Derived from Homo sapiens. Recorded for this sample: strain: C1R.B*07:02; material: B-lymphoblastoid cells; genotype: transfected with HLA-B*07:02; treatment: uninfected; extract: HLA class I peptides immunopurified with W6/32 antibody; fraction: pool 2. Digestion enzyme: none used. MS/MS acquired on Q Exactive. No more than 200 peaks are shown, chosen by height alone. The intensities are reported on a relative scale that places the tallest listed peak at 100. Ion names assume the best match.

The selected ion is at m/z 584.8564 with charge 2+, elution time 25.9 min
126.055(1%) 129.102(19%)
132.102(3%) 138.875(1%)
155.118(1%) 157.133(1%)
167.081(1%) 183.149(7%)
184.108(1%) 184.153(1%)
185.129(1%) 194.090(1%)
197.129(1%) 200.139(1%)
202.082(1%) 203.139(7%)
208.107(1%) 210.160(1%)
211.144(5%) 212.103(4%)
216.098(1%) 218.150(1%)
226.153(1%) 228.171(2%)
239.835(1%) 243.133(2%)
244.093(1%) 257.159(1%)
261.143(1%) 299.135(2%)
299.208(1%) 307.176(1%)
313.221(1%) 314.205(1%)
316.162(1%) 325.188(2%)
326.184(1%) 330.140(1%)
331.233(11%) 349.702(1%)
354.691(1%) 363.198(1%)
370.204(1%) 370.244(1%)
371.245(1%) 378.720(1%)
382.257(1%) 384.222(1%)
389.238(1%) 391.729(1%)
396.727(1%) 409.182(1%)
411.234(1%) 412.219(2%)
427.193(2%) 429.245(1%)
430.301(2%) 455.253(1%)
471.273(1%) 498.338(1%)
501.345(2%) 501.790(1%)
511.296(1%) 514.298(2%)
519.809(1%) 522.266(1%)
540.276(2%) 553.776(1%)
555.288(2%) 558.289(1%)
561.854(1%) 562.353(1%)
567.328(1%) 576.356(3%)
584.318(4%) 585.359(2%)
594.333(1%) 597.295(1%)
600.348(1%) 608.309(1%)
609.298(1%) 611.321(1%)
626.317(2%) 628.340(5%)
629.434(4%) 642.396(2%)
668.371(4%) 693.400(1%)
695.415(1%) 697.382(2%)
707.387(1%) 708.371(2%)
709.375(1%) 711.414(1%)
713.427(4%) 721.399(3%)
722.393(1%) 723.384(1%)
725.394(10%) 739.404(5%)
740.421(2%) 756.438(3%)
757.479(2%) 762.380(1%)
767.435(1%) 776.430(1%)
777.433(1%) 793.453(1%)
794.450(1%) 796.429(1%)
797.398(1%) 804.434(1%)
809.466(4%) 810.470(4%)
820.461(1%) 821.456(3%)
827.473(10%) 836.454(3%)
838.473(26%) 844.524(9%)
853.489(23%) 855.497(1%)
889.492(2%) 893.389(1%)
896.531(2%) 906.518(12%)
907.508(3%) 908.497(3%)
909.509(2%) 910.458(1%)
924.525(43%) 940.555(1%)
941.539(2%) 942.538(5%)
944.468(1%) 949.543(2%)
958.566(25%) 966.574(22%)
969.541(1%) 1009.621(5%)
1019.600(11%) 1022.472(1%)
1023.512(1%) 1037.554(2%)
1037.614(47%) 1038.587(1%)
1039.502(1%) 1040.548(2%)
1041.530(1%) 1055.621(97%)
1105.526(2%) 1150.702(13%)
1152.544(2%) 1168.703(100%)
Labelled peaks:
ion	m/z
y1 +L	132.102
y2 +A	203.139
y3 +K	331.233
y4 +V	430.301
y6 +KA	629.434
y8 +SQ	844.524
y9 +N	958.566
y10 +P	1055.621
b2 +LP	211.144
b3 +N	325.188
b4 +S	412.219
b5 +Q	540.276
b6 +K	668.371
b7 +A	739.404
b7(2+)	370.204
b8 +V	838.473
b9 +K	966.574
b10 +A	1037.614
y2-H2O	185.129
y3-H2O	313.221
y3-NH3	314.205
y9-H2O	940.555
y9-NH3	941.539
y9-NH3(2+)	471.273
y10-NH3	1038.587
b3-H2O	307.176
b5-H2O	522.266
b7-H2O	721.399
b8-H2O	820.461
b8-NH3	821.456
b9-NH3	949.543
b10-H2O	1019.600
a2	183.149
a4	384.222
a7	711.414
a10	1009.621
precursor	1168.703
int. PN-CO	184.108
int. KA	200.139
int. NS	202.082
int. PN	212.103
int. SQ	216.098
int. VK	228.171
int. QK	257.159
int. PNS	299.135
int. KAV	299.208
int. NSQ	330.140
int. AVKA	370.244
int. PNSQ	427.193
int. PNSQK	555.288
a2 isotope	184.153
int. AVKA isotope	371.245
Match: LPNSQKAVKAL
Conf.: confident
Mods: none | Formula: C52H93N15O15 | Calculated mass: 1167.6976 Da | Matched intensity: 64% | Bond coverage: 10 of 10 | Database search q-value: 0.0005 | From protein: Transcription initiation factor IIE subunit beta (GTF2E2, P29084) | Protein positions: 175-185